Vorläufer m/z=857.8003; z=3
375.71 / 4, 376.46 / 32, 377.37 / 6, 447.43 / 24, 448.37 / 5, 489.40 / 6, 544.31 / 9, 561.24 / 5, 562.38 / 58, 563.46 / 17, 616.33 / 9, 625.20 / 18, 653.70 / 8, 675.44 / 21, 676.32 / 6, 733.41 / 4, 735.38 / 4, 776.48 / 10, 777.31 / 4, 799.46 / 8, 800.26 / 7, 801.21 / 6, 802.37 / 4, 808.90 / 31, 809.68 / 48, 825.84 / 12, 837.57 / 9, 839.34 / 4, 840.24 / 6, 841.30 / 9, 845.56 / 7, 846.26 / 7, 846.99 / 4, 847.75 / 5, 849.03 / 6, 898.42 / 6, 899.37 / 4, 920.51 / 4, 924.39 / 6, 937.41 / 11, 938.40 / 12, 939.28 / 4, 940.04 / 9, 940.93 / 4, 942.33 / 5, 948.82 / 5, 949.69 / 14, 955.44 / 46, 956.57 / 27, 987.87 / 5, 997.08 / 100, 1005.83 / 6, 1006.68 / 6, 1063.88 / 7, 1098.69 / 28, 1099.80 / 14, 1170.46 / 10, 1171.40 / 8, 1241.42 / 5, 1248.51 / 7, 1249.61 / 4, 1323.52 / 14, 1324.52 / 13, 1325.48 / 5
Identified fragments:
- 376.46: y1
- 447.43: y2
- 562.38: y3
- 675.44: y4
- 776.48: y5
- 625.20: y9++
- 808.90: y13++
- 799.46: b9
- 955.44: b11
- 1323.52: b15
- 1098.69: b23++
- 544.31: y3-H2O
- 839.34: b10-NH3
- 938.40: b11-NH3
- 940.04: b20-H2O++
- 937.41: b11-H2O or y16++
- 377.37: y1 isotope
- 448.37: y2 isotope
- 563.46: y3 isotope
- 676.32: y4 isotope
- 777.31: y5 isotope
- 939.28: b11-NH3 isotope
- 956.57: b11 isotope
- 1324.52: b15 isotope
Putative IDs:
1. ASGPGLNTTGVPASLPVEFTIDAK(tmt) (prob. 0.90)
Formula: C112[13C]4H188N27[15N]O37 | Backbone bonds with an ion: 8 of 23 | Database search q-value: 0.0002 | Source protein: Filamin-A (Flna, Q8BTM8) | Residues: 1550-1573 | Residues the ladder does not order: A1-T9, G10-V11, P12-L15, P16-F19

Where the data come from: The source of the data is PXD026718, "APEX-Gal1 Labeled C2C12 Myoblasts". The sample originates from Mus musculus. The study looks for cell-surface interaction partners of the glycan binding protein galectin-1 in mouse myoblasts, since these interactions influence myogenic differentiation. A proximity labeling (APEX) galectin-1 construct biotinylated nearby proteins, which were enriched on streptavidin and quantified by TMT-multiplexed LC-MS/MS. Sample details: strain: C2C12; material: myoblast cells; treatment: APEX-galectin-1 proximity labeling; extract: streptavidin enrichment of biotinylated proteins. Proteins were subjected to digestion with trypsin. MS2 spectra: CID, acquired on Orbitrap Fusion. Low-resolution MS/MS; allow 0.5 m/z on fragment masses.